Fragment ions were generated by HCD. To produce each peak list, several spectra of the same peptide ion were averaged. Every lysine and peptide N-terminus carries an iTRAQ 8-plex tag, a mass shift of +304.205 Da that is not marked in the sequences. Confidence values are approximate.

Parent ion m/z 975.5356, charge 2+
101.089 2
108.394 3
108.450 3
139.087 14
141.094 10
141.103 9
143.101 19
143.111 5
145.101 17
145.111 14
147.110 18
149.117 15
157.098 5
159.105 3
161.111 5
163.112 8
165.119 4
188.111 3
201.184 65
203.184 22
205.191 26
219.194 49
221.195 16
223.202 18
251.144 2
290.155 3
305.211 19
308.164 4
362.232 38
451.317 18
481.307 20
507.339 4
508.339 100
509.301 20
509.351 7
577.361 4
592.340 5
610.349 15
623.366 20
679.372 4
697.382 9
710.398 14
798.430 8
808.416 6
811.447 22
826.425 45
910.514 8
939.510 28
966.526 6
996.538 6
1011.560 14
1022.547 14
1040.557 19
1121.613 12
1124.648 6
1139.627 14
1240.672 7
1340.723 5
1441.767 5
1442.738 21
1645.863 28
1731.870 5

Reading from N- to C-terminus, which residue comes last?
Lysine, symbol K.

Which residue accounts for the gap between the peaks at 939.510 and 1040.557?
The distance between the peaks is 101.047, which fits the residue mass of threonine (T), 101.048.

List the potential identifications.
GFTSEITVTSN[Deamidated]GK
Match probability: 99%
Lower-ranked matches: none found

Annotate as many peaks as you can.
- whole tag, 305.211
- b1, 362.232
- y1, 451.317
- a2, 481.307
- y2, 508.339
- b2, 509.301
- y2 iso1, 509.351
- b3-H2O, 592.340
- b3, 610.349
- y3, 623.366
- b4-H2O, 679.372
- b4, 697.382
- y4, 710.398
- a5, 798.430
- b5-H2O, 808.416
- y5, 811.447
- b5, 826.425
- y6, 910.514
- b6, 939.510
- p-H2O++, 966.526
- y7, 1011.560
- b7-H2O, 1022.547
- b7, 1040.557
- b8-H2O, 1121.613
- y8, 1124.648
- b8, 1139.627
- b9, 1240.672
- y10, 1340.723
- y11, 1441.767
- b11, 1442.738

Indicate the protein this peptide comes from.
Phosphocarrier protein HPr (ptsH, P0AA04), residues 28 to 40.

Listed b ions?
b1, b2, b3, b4, b5, b6, b7, b8, b9 and b11.

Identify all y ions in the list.
y1, y2, y3, y4, y5, y6, y7, y8, y10 and y11.